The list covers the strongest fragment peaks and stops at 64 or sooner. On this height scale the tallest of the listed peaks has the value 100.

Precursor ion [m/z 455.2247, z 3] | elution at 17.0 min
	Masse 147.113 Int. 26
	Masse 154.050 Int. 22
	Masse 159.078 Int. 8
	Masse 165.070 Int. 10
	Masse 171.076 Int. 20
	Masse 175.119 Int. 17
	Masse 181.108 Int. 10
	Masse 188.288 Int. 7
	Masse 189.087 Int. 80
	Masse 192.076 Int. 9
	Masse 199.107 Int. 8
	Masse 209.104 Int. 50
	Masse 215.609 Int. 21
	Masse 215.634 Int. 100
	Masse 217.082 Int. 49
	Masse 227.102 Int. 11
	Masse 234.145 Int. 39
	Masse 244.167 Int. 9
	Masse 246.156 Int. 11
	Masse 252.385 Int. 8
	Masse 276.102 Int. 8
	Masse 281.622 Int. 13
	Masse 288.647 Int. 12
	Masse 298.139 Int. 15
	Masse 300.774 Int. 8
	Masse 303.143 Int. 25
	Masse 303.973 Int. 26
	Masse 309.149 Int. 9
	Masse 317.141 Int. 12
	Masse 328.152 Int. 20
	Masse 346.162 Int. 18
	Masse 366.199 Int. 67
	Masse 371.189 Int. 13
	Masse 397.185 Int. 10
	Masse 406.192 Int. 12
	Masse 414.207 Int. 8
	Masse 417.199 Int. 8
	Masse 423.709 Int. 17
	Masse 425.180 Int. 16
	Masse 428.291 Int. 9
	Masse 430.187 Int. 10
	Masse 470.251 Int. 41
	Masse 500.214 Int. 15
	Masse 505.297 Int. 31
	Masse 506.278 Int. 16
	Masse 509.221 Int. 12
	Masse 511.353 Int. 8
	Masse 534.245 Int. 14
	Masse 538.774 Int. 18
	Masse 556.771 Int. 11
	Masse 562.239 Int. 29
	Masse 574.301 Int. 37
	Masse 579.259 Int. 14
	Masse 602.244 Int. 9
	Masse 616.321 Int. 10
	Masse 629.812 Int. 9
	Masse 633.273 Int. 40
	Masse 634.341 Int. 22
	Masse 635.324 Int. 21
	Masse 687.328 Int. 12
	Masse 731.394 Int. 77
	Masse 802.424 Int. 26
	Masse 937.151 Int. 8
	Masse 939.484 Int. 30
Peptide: SEAHHAPEASLSK
Chance of being right: 0.99
Alternative assignments: none found
Mods: none; Formula: C57H90N18O21; Cleavages seen: 10 of 12; Species: Bos taurus; Precursor neutral mass: 1362.652 Da; Stretches of unproven order: S1-E2, A9-S10
Fragment assignments: 147.113 is y1, 234.145 is y2, 505.297 is y5, 634.341 is y6, 731.394 is y7, 366.199 is y7²⁺, 802.424 is y8, 939.484 is y9, 470.251 is y9²⁺, 538.774 is y10²⁺, 574.301 is y11²⁺, 217.082 is b2, 425.180 is b4, 562.239 is b5, 281.622 is b5²⁺, 633.273 is b6, 317.141 is b6²⁺, 430.187 is b8²⁺, 509.221 is b10²⁺, 616.321 is y6-H2O, 629.812 is y12-H2O²⁺, 500.214 is b10-H2O²⁺, 189.087 is a2, 397.185 is a4, 534.245 is a5, 159.078 is int(AS), 181.108 is int(AH-CO), 199.107 is int(PE-CO), 209.104 is int(AH), 227.102 is int(PE), 298.139 is int(APE), 346.162 is int(AHH), 417.199 is int(AHHA)

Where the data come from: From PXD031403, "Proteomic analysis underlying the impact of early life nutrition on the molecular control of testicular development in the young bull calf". Sample organism: Bos taurus. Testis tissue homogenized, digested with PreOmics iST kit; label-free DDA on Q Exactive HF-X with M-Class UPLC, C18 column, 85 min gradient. Sample details: material: testes parenchyma. Digestion: trypsin. The spectra were recorded with HCD fragmentation.